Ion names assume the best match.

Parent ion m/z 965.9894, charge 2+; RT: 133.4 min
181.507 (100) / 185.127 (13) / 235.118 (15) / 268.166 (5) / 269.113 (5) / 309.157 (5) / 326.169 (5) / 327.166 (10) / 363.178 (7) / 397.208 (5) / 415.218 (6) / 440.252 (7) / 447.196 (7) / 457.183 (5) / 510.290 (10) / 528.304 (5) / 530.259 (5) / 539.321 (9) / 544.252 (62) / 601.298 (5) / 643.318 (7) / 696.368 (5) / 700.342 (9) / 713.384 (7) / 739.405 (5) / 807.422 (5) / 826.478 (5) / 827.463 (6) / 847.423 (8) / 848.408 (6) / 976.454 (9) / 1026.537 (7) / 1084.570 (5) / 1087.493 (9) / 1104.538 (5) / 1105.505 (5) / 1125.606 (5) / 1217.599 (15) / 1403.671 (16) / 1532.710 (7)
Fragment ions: 447.196 is y3; 544.252 is y4; 643.318 is y5; 700.342 is y6; 847.423 is y7; 976.454 is y8; 1217.599 is y10; 1403.671 is y11; 1532.710 is y12; 185.127 is b2; 528.304 is b5; 827.463 is b7; 1084.570 is b9; 1087.493 is y9-NH3; 510.290 is b5-H2O; 696.368 is b6-H2O; 235.118 is int(PH); 363.178 is int(PHQ); 415.218 is int(ALTE); 530.259 is int(LTEW)
Candidate: LALTEWLQEFGVPHQY (firm, 99%)
Share of listed intensity explained: 52%
Bonds covered: 11 of 15

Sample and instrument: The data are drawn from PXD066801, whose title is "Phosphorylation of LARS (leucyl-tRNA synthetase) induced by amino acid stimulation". The sample was sourced from Homo sapiens. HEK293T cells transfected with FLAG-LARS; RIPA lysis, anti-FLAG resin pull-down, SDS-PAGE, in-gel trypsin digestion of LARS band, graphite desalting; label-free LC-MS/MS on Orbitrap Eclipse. Experimental condition: strain: HEK293T; material: cells; genotype: overexpression of FLAG-tagged LARS; extract: anti-FLAG affinity purification, in-gel digest of LARS band. Digested with trypsin. For these measurements the instrument was Orbitrap Eclipse.